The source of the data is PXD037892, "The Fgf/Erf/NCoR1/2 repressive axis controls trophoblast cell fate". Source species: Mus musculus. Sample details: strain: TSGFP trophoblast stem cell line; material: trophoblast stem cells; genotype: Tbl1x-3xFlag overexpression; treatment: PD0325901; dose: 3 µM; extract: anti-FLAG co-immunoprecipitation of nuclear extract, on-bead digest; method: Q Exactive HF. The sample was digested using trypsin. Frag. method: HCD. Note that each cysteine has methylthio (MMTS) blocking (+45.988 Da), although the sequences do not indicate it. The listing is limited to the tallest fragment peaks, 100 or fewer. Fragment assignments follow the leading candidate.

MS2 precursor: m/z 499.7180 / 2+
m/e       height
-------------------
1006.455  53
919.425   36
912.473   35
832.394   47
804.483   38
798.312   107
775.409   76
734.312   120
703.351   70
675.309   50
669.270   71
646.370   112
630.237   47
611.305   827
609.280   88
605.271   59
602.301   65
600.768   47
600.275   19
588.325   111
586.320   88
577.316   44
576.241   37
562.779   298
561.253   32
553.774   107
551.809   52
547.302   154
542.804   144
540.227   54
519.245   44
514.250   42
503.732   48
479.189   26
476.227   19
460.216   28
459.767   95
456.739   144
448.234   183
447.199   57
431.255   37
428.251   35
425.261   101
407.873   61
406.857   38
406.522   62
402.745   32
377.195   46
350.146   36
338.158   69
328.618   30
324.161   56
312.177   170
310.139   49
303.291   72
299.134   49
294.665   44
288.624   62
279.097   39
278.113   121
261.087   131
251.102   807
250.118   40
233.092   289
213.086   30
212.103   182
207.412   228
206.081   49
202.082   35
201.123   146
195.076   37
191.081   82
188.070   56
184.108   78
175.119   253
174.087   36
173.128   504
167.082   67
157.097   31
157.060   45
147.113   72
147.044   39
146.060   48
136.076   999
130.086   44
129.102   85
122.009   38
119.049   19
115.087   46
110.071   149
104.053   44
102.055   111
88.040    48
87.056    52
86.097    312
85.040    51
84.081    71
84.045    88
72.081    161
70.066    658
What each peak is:
imm(E-H2O): 84.045
imm(L/I): 86.097
imm(E): 102.055
imm(M): 104.053
a2: 173.128
y1: 175.119
b2: 201.123
y7-H2O++: 447.199
y4-CH4SO: 476.227
y4: 540.227
y5-CH4SO: 605.271
y5: 669.270
y6-CH4SO: 734.312
y6: 798.312
Possible sequences:
1. SLEEM[Oxidation]SMR (50%)
2. SLEEMSM[Oxidation]R (40%)
Protein match: Unconventional myosin-XVIIIa (Myo18a, Q9JMH9)
Apparently also in the isolation window: YNPPDHEVVAMAR (3+, m/z 500.24): b2 278.113, y3 377.195, y4 448.234, y5 547.302, y6 646.370, y7 775.409, y8 912.473